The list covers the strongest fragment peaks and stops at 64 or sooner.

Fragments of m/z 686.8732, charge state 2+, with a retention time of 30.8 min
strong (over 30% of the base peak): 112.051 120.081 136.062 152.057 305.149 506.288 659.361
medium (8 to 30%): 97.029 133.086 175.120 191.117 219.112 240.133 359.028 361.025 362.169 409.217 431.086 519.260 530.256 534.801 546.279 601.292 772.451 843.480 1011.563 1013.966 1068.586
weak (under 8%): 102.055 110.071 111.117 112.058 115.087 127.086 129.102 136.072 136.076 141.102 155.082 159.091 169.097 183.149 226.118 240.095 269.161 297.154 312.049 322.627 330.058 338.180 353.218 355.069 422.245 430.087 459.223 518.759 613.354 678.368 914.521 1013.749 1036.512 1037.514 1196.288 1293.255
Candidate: [Formyl]-YLGPAALLHAYR
Reliability: highly likely, 90%
Monoisotopic mass: 1371.7299 Da; Precursor mass error: +1.4 ppm; Share of listed intensity explained: 43%; Cleavages seen: 10 of 11; Protein: Succinate dehydrogenase iron-sulfur subunit (CCNA_03641, A0A0H3CC40); Taxon: Caulobacter vibrioides; Measured neutral mass: 1371.732 Da
Assigned peaks: 175.120 = y_1 | 338.180 = y_2 | 409.217 = y_3 | 546.279 = y_4 | 659.361 = y_5 | 772.451 = y_6 | 843.480 = y_7 | 422.245 = y_7(2+) | 914.521 = y_8 | 1011.563 = y_9 | 506.288 = y_9(2+) | 1068.586 = y_10 | 534.801 = y_10(2+) | 305.149 = b_2 | 362.169 = b_3 | 459.223 = b_4 | 530.256 = b_5 | 601.292 = b_6 | 678.368 = precursor-17(2+) | 226.118 = internal GPA | 240.133 = internal PAA | 297.154 = internal GPAA | 353.218 = internal PAAL | 110.071 = immonium H | 136.076 = immonium Y

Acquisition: The sample originates from Caulobacter vibrioides NA1000. Conditions of this sample: strain: NA1000; material: cells; genotype: wild type; time: exponential phase; medium: PYE; extract: SCX fraction, IMAC phosphopeptide enrichment. Cleaved with trypsin. MS2 spectra: HCD, acquired on Q Exactive.